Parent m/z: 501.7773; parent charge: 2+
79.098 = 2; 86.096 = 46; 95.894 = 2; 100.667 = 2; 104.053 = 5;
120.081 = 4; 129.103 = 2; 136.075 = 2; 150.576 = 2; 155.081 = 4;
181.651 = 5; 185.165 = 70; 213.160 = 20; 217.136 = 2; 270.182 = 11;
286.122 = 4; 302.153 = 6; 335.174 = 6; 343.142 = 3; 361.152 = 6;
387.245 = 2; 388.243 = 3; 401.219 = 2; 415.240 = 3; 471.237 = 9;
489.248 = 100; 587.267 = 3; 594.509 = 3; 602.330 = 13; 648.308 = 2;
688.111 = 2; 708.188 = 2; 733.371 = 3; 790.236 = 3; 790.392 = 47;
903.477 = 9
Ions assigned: 335.174 y3; 489.248 y5; 602.330 y6; 733.371 y7; 790.392 y8; 903.477 y9; 213.160 b2; 270.182 b3; 401.219 b4; 129.103 y1-18; 185.165 a2; 155.081 internal-PG; 286.122 internal-PGM; 302.153 internal-LGM; 343.142 internal-PGMG; 415.240 internal-LGMI; 86.096 imm L/I; 104.053 imm M
Proposed peptides: {"VLGMIPGMGK": "confident"}
Precursor mass error: -0.1 ppm; Intensity explained: 86%; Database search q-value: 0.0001; Neutral mass: 1001.540 Da

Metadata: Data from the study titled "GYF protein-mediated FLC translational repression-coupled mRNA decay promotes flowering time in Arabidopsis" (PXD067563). The sample under study is from Arabidopsis thaliana. Sample conditions: material: seedlings; time: 1 week old; genotype: wild type; treatment: GFP-Trap pull-down; extract: GFP-Trap immunoprecipitate, on-bead digest. Digestion was done with trypsin. Acquired on Orbitrap Eclipse with HCD.